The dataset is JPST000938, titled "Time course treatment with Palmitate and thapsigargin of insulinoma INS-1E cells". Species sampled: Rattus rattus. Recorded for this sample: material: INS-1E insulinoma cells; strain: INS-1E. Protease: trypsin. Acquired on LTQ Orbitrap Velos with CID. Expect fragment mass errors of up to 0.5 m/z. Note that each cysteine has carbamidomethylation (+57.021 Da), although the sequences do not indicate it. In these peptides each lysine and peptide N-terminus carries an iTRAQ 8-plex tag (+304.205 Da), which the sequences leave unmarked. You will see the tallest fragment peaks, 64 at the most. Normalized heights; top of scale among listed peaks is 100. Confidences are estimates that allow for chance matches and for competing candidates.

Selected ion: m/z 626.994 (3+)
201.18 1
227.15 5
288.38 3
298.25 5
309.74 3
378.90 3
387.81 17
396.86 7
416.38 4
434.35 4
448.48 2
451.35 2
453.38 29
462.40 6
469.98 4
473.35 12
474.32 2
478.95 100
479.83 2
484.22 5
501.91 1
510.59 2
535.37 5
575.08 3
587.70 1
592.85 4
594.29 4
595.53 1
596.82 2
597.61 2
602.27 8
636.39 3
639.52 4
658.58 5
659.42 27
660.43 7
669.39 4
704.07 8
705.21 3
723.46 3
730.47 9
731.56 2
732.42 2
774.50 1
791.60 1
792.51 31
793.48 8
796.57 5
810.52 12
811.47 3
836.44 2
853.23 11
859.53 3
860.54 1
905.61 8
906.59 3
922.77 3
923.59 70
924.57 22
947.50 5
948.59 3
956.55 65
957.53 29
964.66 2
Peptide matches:
  ETTSSIPEAGEGQIR (high)
Mods: only the fixed ones | Elemental formula: C71[13C]7H131N22[15N]O30 | Cleavages seen: 12 of 14 | Precursor neutral mass: 1877.960 Da | Stretches of unproven order: none
What each peak is:
201.18 1 ?
227.15 5 ?
288.38 3 y2
298.25 5 ?
309.74 3 ?
378.90 3 ?
387.81 17 ?
396.86 7 ?
416.38 4 y3
434.35 4 b1
448.48 2 ?
451.35 2 ?
453.38 29 ?
462.40 6 ?
469.98 4 ?
473.35 12 y4
474.32 2 y4 isotope
478.95 100 y9++
479.83 2 ?
484.22 5 ?
501.91 1 ?
510.59 2 ?
535.37 5 ?
575.08 3 ?
587.70 1 ?
592.85 4 ?
594.29 4 ?
595.53 1 ?
596.82 2 ?
597.61 2 ?
602.27 8 ?
636.39 3 b3
639.52 4 b10++
658.58 5 ?
659.42 27 y6
660.43 7 y6 isotope
669.39 4 ?
704.07 8 b11++
705.21 3 ?
723.46 3 ?
730.47 9 y7
731.56 2 y7 isotope
732.42 2 ?
774.50 1 ?
791.60 1 ?
792.51 31 b5-H2O
793.48 8 b5-H2O isotope
796.57 5 b13++
810.52 12 b5
811.47 3 b5 isotope
836.44 2 ?
853.23 11 b14++
859.53 3 y8
860.54 1 y8 isotope
905.61 8 b6-H2O
906.59 3 b6-H2O isotope
922.77 3 ?
923.59 70 b6
924.57 22 b6 isotope
947.50 5 ?
948.59 3 ?
956.55 65 y9
957.53 29 y9 isotope
964.66 2 ?